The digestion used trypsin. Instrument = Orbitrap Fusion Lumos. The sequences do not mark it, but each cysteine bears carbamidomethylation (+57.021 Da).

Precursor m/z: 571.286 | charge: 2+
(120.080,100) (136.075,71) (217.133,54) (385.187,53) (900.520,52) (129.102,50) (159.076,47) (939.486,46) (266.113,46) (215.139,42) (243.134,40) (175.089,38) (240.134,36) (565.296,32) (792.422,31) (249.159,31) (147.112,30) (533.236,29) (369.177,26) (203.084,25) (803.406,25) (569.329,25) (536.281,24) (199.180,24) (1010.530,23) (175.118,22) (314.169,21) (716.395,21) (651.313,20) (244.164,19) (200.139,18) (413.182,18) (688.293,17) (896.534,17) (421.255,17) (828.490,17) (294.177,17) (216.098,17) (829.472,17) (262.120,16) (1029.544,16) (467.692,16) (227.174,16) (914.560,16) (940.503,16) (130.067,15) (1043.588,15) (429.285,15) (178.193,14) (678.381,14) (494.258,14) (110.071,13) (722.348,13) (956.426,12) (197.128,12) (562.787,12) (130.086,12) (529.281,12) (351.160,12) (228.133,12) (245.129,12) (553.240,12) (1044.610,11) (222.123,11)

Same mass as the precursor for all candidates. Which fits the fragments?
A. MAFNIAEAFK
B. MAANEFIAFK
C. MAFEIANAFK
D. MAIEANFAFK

Choice A (MAFNIAEAFK).

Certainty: 99%
Marked peaks:
mz,ion
147.11,y1
294.18,y2
494.26,y4
565.30,y5
678.38,y6
792.42,y7
939.49,y8
1010.53,y9
203.08,b2
129.10,y1-H2O
130.09,y1-NH3
175.09,a2
314.17,internal IAE
120.08,imm(F)